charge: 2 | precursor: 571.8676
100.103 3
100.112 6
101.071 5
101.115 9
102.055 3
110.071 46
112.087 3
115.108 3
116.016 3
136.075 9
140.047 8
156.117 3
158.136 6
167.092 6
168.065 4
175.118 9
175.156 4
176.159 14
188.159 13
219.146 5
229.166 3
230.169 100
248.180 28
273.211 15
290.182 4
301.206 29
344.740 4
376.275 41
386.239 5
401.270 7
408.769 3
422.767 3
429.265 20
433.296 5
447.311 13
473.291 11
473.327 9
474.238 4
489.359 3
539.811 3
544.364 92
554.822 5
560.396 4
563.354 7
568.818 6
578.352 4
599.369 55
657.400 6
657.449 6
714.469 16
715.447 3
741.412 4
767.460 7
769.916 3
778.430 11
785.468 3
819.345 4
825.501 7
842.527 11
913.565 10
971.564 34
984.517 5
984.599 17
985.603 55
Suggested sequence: [+229.1629]-AQGLPAK[+229.1629] (0.99)
Theoretical neutral mass: 1141.7225 Da
Mass error: -1.6 ppm
Share of listed intensity explained: 51%
Ion assignments:
mz,ion
230.169,cleaved tag
544.364,y3
599.369,b4
376.275,y1
301.206,b1
429.265,b2
714.469,y5
273.211,a1
447.311,y2
842.527,y6
563.354,parent-NH3^2+
825.501,y6-NH3
401.270,a2
767.460,b6
657.449,y4
101.071,Q immonium

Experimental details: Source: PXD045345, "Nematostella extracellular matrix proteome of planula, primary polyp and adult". Species: Nematostella vectensis. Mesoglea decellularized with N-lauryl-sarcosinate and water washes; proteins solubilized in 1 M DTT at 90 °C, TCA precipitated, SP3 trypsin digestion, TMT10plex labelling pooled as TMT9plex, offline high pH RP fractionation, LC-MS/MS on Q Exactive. Recorded for this sample: material: decellularized mesoglea (extracellular matrix). The proteins had been digested by trypsin. Data acquired on Q Exactive.